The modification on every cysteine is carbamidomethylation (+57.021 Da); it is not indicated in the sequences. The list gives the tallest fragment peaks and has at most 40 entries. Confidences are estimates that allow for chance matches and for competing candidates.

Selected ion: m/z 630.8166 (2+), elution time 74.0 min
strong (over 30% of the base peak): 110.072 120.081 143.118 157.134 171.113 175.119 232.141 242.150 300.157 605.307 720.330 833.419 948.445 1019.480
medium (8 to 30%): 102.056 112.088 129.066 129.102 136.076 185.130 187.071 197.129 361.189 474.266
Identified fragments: [(175.119, "y1"), (232.141, "y2"), (361.189, "y3"), (474.266, "y4"), (605.307, "y5"), (720.330, "y6"), (833.419, "y7"), (948.445, "y8"), (1019.480, "y9"), (129.066, "b2"), (242.150, "b3"), (143.118, "internal-GL-CO"), (157.134, "internal-LA-CO"), (171.113, "internal-GL"), (185.130, "internal-LA"), (187.071, "internal-AD"), (300.157, "internal-LAD"), (102.056, "immonium E"), (112.088, "immonium R-NH3")]
Call: AGLADLDMIEGR
Probability correct: 0.99
PTMs: none
Molecular formula: C52H89N15O19S
Mass error: +0.5 ppm
Matched intensity: 86%
Backbone bonds with an ion: 10 of 11
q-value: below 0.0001
Stretches of unproven order: A1-G2

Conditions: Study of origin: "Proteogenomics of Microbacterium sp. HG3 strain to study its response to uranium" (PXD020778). This sample is of Microbacterium sp. origin. Conditions of this sample: strain: HG3. Peptides were generated by digestion with trypsin. MS/MS acquired on Q Exactive HF.